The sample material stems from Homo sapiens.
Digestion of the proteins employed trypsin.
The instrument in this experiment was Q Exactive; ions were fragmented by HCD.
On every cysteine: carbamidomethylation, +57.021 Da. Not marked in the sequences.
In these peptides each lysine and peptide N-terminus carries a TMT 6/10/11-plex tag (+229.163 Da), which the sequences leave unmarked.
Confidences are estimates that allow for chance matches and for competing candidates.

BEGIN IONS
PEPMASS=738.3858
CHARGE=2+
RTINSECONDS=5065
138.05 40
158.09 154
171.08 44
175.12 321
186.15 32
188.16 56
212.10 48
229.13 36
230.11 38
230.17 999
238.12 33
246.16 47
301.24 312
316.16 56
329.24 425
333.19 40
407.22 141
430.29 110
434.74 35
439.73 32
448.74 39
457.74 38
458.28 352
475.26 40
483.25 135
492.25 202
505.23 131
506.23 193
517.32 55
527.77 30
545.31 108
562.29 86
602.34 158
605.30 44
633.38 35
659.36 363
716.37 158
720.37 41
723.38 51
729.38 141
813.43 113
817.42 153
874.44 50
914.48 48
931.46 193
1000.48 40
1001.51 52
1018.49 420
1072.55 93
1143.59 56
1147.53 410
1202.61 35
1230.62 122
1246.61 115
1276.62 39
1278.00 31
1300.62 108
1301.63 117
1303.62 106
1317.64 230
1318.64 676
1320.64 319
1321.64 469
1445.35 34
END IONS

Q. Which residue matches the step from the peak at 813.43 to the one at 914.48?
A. The interval measures 101.05 and matches threonine (T), residue mass 101.05.

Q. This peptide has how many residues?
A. Length: 14 residues.

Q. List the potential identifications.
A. {"VESGGPGTSAASAR": "99%"}

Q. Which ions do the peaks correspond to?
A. y1-NH3+ (158.09), y1+ (175.12), GGP internal (212.10), y2-NH3+ (229.13), SAA internal (230.11), intact tag (230.17), y2+ (246.16), a1+ (301.24), y3-NH3+ (316.16), b1+ (329.24), y3+ (333.19), a2+ (430.29), b2+ (458.28), y5+ (475.26), a3+ (517.32), b3+ (545.31), y6+ (562.29), b4+ (602.34), b5+ (659.36), precursor-H2O++ (729.38), b7+ (813.43), y9+ (817.42), y10+ (874.44), b8+ (914.48), y11+ (931.46), y12-H2O+ (1000.48), b9+ (1001.51), y12+ (1018.49), b10+ (1072.55), b11+ (1143.59), y13+ (1147.53), b12+ (1230.62)

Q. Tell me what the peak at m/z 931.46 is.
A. The signal at m/z 931.46 corresponds to y11+, namely the last 11 residues (GGPGTSAASAR), charge 1+.

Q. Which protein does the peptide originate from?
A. Multiple myeloma tumor-associated protein 2 (MMTAG2, Q9BU76), residues 153 to 166.